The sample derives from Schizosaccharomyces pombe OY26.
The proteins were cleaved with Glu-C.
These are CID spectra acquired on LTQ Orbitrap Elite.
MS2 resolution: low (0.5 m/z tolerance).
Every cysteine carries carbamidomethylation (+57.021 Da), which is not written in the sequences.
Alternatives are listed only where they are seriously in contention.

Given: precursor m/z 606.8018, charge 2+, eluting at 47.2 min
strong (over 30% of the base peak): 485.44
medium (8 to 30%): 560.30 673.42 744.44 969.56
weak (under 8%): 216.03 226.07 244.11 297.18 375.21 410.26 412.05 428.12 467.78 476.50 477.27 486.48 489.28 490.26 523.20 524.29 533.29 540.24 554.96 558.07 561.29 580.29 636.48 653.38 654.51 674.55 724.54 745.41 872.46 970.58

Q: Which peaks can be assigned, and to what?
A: 375.21 [y3 +ARE]; 489.28 [y4 +N]; 560.30 [y5 +A]; 673.42 [y6 +I]; 744.44 [y7 +A]; 969.56 [y9 +PQ]; 485.44 [y9²⁺]; 244.11 [b2 +NE]; 540.24 [b5 +PQA]; 653.38 [b6 +I]; 533.29 [b10²⁺]; 226.07 [b2-H2O]; 490.26 [y4 isotope]; 561.29 [y5 isotope]; 654.51 [b6 isotope]; 674.55 [y6 isotope]; 745.41 [y7 isotope]; 970.58 [y9 isotope]

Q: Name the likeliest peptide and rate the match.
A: NEPQAIANARE
Posterior probability: 99%

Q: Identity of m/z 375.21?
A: The identity of the m/z 375.21 peak is y3: the last 3 residues (ARE), charge 1+.